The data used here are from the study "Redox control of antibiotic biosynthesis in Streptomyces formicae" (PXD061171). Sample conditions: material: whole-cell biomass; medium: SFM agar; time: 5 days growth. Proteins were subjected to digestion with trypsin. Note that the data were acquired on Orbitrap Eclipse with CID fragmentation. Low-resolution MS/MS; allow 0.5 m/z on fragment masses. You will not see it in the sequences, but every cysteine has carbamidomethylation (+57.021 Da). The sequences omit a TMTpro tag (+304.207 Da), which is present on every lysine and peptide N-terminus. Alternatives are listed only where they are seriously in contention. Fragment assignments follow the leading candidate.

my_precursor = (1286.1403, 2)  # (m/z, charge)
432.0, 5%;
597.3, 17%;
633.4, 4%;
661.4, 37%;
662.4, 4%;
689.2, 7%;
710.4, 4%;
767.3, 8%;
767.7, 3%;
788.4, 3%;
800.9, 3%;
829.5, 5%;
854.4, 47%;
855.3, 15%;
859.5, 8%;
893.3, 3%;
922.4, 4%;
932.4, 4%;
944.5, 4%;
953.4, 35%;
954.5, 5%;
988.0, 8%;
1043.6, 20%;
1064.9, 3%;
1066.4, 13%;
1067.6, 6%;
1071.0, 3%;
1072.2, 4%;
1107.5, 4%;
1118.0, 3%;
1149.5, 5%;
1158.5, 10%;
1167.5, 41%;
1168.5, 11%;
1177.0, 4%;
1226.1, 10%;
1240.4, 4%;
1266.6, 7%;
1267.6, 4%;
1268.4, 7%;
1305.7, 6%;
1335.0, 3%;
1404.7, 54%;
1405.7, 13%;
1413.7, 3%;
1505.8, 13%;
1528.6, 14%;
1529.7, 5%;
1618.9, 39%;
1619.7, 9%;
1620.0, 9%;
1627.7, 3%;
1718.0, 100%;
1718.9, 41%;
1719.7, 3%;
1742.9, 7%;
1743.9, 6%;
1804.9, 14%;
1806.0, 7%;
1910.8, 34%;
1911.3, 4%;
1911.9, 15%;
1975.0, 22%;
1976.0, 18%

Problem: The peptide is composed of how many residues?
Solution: Peptide length = 23 residues.

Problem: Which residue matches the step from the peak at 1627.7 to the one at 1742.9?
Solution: Here the gap is 115.2, a match for aspartate (D) with its residue mass of 115.0.

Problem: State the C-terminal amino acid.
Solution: F (phenylalanine).

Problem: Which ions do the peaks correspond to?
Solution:
1718.0 → b14+
1404.7 → b11+
854.4 → y9+
1718.9 → b14+ iso1
1167.5 → y12+
1618.9 → b13+
661.4 → b4+
953.4 → y10+
1910.8 → y19+
1975.0 → b17+
1043.6 → b8+
1976.0 → b17+ iso1
597.3 → y6+
855.3 → y9+ iso1
1528.6 → y15+
1804.9 → b15+
1066.4 → y11+
1405.7 → b11+ iso1
1505.8 → b12+
1168.5 → y12+ iso1
1158.5 → b9+
1619.7 → b13+ iso1
767.3 → y8+
1806.0 → b15+ iso1
1266.6 → y13+
1742.9 → y17+
1067.6 → y11+ iso1
1305.7 → b10+
1743.9 → y17+ iso1
829.5 → b6+
1149.5 → y12-H2O+
954.5 → y10+ iso1
1529.7 → y15+ iso1
662.4 → b4+ iso1
710.4 → y7+
633.4 → a4+
1267.6 → y13+ iso1
944.5 → b7+
1413.7 → y14+
1627.7 → y16+

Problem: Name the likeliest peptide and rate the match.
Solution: GEGLPADVDFVTLVSGLSDGGDF (99%)